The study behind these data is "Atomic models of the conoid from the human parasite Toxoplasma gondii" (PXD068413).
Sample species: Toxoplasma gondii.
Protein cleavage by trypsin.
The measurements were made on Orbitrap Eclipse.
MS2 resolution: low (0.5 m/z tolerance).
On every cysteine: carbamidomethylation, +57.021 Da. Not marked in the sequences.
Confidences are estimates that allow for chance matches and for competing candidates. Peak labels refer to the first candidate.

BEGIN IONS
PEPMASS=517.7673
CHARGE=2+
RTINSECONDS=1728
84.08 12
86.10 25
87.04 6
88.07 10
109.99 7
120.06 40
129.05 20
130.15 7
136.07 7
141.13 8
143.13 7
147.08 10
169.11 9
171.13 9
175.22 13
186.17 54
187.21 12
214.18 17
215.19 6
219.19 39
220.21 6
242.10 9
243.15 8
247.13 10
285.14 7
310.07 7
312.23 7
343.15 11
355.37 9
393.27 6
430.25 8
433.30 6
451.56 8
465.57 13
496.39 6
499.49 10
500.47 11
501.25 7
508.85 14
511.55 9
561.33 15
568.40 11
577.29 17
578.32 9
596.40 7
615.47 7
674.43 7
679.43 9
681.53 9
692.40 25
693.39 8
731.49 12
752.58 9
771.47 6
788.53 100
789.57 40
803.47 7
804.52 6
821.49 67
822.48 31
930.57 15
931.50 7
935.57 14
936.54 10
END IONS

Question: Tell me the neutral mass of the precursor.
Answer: 1033.520 Da, from (m/z − 1.00728) × 2.

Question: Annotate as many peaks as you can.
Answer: y1 (175.22); y4 (561.33); y5 (674.43); y7 (788.53); y8 (935.57); b2 (247.13); y7-NH3 (771.47); a2 (219.19); y6 or b7 (731.49); prec-H2O++ (508.85); Imm-L/I (86.10); Imm-F (120.06); y7 isotope (789.57); y8 isotope (936.54)

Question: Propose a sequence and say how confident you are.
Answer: VFGGIEQER (99%)

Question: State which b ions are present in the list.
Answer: b2.

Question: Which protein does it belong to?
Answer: ER membrane protein complex subunit 4 (TGME49_259000, A0A125YWT1), residues 133 to 141.

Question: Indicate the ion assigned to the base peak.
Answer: m/z 788.53 is y7: the last 7 residues (GGIEQER), charge 1+.